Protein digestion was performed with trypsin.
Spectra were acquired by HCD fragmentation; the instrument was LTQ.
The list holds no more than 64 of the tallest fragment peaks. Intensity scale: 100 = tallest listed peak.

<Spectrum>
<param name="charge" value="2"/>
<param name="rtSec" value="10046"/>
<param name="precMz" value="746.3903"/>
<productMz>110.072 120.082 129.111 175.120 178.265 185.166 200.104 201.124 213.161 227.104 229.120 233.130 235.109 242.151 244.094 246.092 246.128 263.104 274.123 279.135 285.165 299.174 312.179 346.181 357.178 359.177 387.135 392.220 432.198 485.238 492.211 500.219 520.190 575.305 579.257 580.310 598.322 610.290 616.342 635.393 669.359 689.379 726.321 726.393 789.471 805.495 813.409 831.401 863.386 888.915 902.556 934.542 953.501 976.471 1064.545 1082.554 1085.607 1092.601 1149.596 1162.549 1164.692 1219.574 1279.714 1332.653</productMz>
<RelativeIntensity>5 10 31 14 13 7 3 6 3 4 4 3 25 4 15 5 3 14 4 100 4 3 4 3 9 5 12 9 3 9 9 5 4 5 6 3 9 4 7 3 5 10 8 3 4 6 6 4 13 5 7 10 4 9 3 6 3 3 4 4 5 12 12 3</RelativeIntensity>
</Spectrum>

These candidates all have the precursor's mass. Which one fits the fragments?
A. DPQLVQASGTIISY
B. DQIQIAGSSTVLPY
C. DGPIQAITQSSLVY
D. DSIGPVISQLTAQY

Option B.

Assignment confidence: 0.99
Interpreted peaks: y2 = 279.135; b2 = 244.094; b5 = 598.322; b4 = 485.238; b3 = 357.178; y3 = 392.220; b8 = 813.409; b11-H2O = 1082.554; b6 = 669.359; IAG internal = 242.151; b5-H2O = 580.310